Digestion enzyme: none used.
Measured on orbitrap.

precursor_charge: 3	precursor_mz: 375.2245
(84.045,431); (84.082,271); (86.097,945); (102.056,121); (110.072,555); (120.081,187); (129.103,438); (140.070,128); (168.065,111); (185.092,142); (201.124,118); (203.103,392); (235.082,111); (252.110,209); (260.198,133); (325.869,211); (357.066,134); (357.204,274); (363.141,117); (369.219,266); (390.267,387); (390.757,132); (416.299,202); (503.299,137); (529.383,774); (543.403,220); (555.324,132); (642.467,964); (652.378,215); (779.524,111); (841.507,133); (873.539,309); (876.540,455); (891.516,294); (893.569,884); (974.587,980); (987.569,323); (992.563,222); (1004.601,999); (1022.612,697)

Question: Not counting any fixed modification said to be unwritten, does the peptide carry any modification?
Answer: None.

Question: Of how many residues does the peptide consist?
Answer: Peptide length = 9 residues.

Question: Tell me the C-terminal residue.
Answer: L/I, that is, leucine or isoleucine.

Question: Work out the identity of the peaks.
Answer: 260.198 y2 +KI | 416.299 y3 +R | 529.383 y4 +I | 642.467 y5 +L | 779.524 y6 +H | 390.267 y6²⁺ | 893.569 y7 +N | 1022.612 y8 +E | 992.563 b8 | 876.540 y7-NH3 | 1004.601 y8-H2O | 503.299 y8-NH3²⁺ | 203.103 a2 | 369.219 precursor-H2O³⁺ | 252.110 internal-NH | 84.045 imm. E-H2O | 84.082 imm. K-NH3 | 86.097 imm. L/I | 102.056 imm. E | 110.072 imm. H

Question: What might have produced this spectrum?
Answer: TENHLIRKI (prob. 99%)

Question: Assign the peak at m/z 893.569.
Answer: m/z 893.569, ion y7, the last 7 residues (NHLIRKI), charge 1+.

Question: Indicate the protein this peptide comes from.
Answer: NHL repeat-containing protein 2 (NHLRC2, Q8NBF2), residues 296 to 304.